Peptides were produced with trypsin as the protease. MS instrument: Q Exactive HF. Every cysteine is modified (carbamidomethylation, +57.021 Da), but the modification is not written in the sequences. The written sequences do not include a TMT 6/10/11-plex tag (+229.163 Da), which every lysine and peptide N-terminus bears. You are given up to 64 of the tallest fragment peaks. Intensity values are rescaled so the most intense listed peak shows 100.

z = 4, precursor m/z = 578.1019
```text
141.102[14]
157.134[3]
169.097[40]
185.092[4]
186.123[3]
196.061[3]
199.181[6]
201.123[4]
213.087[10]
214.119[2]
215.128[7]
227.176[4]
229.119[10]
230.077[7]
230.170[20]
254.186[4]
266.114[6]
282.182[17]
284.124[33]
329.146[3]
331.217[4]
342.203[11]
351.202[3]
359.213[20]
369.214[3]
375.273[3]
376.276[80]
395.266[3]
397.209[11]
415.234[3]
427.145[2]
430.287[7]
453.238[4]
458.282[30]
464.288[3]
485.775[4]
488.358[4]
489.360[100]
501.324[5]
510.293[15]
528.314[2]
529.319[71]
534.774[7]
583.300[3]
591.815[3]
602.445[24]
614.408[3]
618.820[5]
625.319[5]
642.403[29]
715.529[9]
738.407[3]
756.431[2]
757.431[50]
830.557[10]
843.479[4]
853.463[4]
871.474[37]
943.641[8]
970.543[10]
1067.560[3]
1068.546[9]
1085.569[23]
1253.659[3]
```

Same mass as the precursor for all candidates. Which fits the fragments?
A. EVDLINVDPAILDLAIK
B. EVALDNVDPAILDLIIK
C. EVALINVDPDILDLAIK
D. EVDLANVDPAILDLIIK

Candidate B: EVALDNVDPAILDLIIK.

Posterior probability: 0.99
Assigned peaks: int. PA-CO 141.102, int. PA 169.097, int. DP-CO 185.092, int. NV-CO 186.123, int. IL-CO 199.181, int. LD-CO 201.123, int. DP 213.087, int. NV 214.119, int. IL 227.176, int. LD 229.119, int. DN 230.077, tag ion 230.170, int. PAI 282.182, int. DPA 284.124, int. DNV 329.146, a1 331.217, int. ILD 342.203, b1 359.213, y1 376.276, int. PAIL 395.266, int. DPAI 397.209, a2 430.287, b2 458.282, y2 489.360, a3 501.324, int. PAILD 510.293, b3 529.319, y3 602.445, a4 614.408, b4 642.403, y4 715.529, b5 757.431, y5 830.557, a6 843.479, b6-H2O 853.463, b6 871.474, y6 943.641, b7 970.543, b8-H2O 1067.560, b8-NH3 1068.546, b8 1085.569, b10 1253.659